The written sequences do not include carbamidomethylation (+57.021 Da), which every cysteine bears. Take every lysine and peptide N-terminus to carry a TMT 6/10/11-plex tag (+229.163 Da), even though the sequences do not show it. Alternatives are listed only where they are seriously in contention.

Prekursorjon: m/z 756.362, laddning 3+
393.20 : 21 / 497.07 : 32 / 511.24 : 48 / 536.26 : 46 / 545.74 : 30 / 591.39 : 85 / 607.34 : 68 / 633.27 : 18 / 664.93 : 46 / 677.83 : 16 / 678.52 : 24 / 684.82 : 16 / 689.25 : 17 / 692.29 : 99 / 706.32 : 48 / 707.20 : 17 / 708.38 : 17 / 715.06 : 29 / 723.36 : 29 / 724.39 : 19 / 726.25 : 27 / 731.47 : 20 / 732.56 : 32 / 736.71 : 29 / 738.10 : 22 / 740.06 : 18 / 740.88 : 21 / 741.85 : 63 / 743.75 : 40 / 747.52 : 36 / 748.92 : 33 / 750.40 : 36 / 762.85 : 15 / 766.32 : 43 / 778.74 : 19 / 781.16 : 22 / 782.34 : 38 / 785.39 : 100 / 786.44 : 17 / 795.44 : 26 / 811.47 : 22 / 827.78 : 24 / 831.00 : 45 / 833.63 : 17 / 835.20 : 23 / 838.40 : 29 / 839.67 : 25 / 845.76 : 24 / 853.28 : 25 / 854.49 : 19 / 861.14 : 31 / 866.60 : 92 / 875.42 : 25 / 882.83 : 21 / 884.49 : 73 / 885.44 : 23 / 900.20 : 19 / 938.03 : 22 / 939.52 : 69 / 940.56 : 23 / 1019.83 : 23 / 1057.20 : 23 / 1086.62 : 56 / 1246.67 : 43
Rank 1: MTWHVHCFTCAACK 0.99
PTMs: only the fixed ones; Bonds covered: 9 of 13; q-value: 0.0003; Protein's organism: Homo sapiens; Order not fixed by the main ion series: M1-H4, C13-K14
Peak labels: 785.39: b4, 692.29: y9++, 866.60: b12++, 591.39: b7++, 884.49: b5, 939.52: y6, 607.34: y3, 741.85: y10++, 1086.62: y7, 511.24: b6++, 536.26: y2, 664.93: b8++, 831.00: b11++, 1246.67: y8, 750.40: precursor-H2O+++, 838.40: y5, 795.44: b10++, 678.52: y4, 940.56: y6 13C, 885.44: b5 13C, 393.20: b4++, 786.44: b4 13C

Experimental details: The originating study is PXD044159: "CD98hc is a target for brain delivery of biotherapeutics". Derived from Homo sapiens. Proteins were proteolysed with trypsin. Data were collected with CID fragmentation on Orbitrap Fusion. Low-resolution MS/MS; allow 0.5 m/z on fragment masses.